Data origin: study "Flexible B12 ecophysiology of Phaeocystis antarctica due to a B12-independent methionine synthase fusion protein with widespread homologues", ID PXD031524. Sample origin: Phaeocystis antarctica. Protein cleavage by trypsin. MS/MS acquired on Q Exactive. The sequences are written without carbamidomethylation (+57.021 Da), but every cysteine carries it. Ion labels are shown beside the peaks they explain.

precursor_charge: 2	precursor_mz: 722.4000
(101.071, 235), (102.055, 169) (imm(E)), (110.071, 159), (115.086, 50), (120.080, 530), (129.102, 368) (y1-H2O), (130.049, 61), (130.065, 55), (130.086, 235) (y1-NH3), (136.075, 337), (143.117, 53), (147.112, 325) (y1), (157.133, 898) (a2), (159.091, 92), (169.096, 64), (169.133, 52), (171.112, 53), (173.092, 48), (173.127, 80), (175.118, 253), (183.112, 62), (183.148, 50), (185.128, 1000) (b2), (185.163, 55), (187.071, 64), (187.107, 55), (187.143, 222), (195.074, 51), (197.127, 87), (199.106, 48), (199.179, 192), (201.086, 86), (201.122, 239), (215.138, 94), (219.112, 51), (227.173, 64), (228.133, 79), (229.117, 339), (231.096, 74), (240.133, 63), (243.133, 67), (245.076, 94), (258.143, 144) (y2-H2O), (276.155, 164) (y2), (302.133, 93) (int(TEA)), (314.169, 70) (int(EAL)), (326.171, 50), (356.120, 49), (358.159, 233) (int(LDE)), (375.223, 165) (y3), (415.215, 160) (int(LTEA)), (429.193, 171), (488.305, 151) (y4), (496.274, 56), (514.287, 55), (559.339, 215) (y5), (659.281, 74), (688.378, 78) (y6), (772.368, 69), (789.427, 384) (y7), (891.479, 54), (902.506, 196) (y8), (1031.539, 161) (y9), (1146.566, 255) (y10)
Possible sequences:
1. ALLDELTEALVEK | 99%
Modified residues: none
Elemental formula: C64H110N14O23
Calculated mass: 1442.7868 Da
Error: -1.0 ppm
Explained intensity: 53%
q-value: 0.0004
Precursor neutral mass: 1442.785 Da
Order not shown by the fragments: A1-L2